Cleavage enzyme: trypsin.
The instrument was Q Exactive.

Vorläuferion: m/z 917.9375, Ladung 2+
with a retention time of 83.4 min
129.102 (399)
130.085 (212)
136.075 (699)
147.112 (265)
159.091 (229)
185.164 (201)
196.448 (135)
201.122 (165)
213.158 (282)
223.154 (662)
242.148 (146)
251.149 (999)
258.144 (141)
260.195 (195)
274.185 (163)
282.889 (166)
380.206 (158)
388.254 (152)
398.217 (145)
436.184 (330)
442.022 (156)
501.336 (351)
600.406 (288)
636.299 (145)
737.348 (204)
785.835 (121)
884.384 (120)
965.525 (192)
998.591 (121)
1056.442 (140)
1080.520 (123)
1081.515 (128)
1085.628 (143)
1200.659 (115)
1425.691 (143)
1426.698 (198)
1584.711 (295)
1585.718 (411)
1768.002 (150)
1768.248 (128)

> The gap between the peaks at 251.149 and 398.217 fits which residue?
Gap: 147.068 | Match: phenylalanine (F) | Residue mass: 147.068

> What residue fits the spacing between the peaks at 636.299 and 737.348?
Subtraction gives 101.049, which matches the residue mass of threonine (T) (101.048).

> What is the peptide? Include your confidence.
HLFEDQNTLTSIC(+57.02)EK
Assignment confidence: 99%

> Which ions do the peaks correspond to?
129.102 -> y1-H2O, 130.085 -> y1-NH3, 147.112 -> y1, 201.122 -> int. SI, 223.154 -> a2, 251.149 -> b2, 258.144 -> y2-H2O, 380.206 -> b3-H2O, 398.217 -> b3, 436.184 -> y3, 636.299 -> y5, 737.348 -> y6, 884.384 -> b7, 1584.711 -> y13, 1585.718 -> y13 iso1

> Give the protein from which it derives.
Exportin-2 (CSE1L, A0A671U0K0), residues 350 to 364.

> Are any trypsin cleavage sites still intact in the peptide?
The peptide contains none.